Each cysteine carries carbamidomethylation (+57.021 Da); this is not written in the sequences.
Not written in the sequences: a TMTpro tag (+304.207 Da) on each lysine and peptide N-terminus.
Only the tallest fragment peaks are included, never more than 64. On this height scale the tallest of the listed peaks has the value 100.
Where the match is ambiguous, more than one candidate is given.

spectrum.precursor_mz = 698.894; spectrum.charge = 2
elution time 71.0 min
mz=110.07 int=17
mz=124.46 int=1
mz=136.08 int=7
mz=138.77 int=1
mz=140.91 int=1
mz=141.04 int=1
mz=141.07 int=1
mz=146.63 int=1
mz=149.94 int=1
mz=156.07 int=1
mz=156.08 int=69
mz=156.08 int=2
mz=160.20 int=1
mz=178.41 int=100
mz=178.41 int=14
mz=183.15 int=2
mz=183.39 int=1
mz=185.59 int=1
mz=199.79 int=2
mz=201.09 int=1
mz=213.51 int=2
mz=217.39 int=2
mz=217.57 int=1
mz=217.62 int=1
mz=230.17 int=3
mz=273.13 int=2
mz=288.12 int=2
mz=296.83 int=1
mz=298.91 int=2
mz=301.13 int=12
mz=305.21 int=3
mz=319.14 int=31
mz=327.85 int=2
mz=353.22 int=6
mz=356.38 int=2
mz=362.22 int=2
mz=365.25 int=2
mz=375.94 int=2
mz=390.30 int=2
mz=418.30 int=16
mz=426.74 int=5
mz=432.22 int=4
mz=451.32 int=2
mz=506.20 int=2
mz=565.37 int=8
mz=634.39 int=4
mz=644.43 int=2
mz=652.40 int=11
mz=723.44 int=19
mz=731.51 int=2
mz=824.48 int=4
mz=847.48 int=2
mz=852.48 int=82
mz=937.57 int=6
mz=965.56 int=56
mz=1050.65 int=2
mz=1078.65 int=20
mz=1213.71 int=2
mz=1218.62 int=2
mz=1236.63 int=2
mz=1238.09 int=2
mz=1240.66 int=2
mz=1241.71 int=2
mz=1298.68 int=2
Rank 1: IFSAEIIYH
Probability correct: 99%
Formula: C61[13C]7H102N12[15N]2O17 | Monoisotopic mass: 1395.7723 Da | Bonds covered: 8 of 8 | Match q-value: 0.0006 | Protein: Eukaryotic translation initiation factor 5B (EIF5B, O60841) | Protein positions: 1056-1064 | Organism: Homo sapiens | Specificity: one end was not made by the enzyme | Residues whose order the peaks leave open: none
Ions assigned:
mz,ion
110.07,immonium H
136.08,immonium Y
156.08,y1
201.09,int AE
288.12,int SAE
301.13,y2-H2O
305.21,tag ion
319.14,y2
390.30,a1
418.30,b1
432.22,y3
565.37,b2
634.39,b3-H2O
652.40,b3
723.44,b4
824.48,a5
852.48,b5
937.57,a6
965.56,b6
1050.65,a7
1078.65,b7
1213.71,a8
1241.71,b8

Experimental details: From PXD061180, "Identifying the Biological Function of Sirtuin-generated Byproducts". Species of origin: Homo sapiens. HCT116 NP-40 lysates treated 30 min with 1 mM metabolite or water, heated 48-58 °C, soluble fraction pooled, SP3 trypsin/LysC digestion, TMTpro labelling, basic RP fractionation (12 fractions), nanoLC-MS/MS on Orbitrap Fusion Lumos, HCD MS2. The sample: strain: HCT116; material: cell lysate; extract: soluble fraction after 48-58 °C heat gradient; multiplexed treatments: water control, O-acetyl-ADP-ribose, ADP-ribose, nicotinamide, NAD, AMP (1 mM each). Proteins were cut into peptides with trypsin. The peptide ions were fragmented by HCD; the mass spectrometer was Orbitrap Fusion Lumos.